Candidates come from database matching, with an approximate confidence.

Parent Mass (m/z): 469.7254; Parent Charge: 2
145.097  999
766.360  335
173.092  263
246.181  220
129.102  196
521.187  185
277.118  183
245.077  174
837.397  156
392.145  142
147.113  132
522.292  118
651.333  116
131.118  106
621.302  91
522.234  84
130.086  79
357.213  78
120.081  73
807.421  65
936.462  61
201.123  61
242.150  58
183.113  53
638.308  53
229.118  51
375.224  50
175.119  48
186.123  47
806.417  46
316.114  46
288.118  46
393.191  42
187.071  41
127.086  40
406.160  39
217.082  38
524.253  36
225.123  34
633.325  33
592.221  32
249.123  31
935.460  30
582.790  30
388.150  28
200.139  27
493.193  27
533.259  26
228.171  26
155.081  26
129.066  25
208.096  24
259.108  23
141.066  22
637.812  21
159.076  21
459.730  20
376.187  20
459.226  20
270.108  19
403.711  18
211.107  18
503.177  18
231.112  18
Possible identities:
1) TADEFEVK, probability 99%
Formula: C41H63N9O16
Theoretical neutral mass: 937.4393 Da
Organism: Marchantia polymorpha
Labelled peaks: {"y1": 147.113, "y2": 246.181, "y3": 375.224, "y4": 522.292, "y5": 651.333, "y6": 766.360, "y7": 837.397, "b2": 173.092, "b3": 288.118, "y1-H2O": 129.102, "y1-NH3": 130.086, "y2-H2O": 228.171, "y3-H2O": 357.213, "y5-H2O": 633.325, "b2-H2O": 155.081, "b3-H2O": 270.108, "a2": 145.097, "internal-AD-CO": 159.076, "internal-AD": 187.071, "internal-EV-CO": 201.123, "internal-EV-H2O": 211.107, "internal-DE-CO": 217.082, "internal-EV": 229.118, "internal-DE": 245.077, "internal-EF-CO": 249.123, "internal-EF-H2O": 259.108, "internal-EF": 277.118, "internal-ADE": 316.114, "internal-FEV": 376.187, "internal-EFE-H2O": 388.150, "internal-DEF": 392.145, "internal-EFE": 406.160, "internal-DEFE": 521.187, "imm(F)": 120.081}
Another precursor seems to contribute: LQVEEGKVESMR (3+, m/z 468.91): y1 175.119, b2 242.150, y3 393.191, y4 522.234, y5 621.302, y7 806.417, y8 935.460

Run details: Source organism: Marchantia polymorpha. Enzyme: trypsin. Fragment spectra were generated by HCD and measured on Orbitrap Exploris 480.